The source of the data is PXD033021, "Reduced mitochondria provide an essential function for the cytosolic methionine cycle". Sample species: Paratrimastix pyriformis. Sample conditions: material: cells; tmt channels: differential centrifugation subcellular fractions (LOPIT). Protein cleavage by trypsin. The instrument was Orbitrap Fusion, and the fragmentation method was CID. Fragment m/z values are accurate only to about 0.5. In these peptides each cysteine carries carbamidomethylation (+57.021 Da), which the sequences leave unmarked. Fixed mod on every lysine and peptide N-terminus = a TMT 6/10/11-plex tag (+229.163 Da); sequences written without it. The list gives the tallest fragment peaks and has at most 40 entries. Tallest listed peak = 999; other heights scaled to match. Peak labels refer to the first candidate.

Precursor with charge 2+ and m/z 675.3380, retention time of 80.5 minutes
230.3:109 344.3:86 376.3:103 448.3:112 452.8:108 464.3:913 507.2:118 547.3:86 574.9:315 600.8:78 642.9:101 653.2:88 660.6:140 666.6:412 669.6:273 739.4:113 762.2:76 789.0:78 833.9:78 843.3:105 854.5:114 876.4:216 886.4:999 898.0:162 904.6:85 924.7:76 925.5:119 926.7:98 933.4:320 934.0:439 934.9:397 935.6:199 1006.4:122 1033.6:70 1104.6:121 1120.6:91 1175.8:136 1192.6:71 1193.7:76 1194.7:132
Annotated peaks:
ion	m/z
y4	464.3
y7 +YTD	843.3
y8 +Y	1006.4
b1 +N	344.3
b2 +Y	507.2
b5 +YTD	886.4
b6 +F	1033.6
b7 +A	1104.6
b3-NH3	653.2
prec-H2O 2+	666.6
Ranking:
1. NYYTDFAAR [very strong]
Modifications: only the fixed ones
Elemental formula: C59[13C]4H89N14[15N]O18
Theoretical neutral mass: 1348.6615 Da
Neutral mass: 1348.661 Da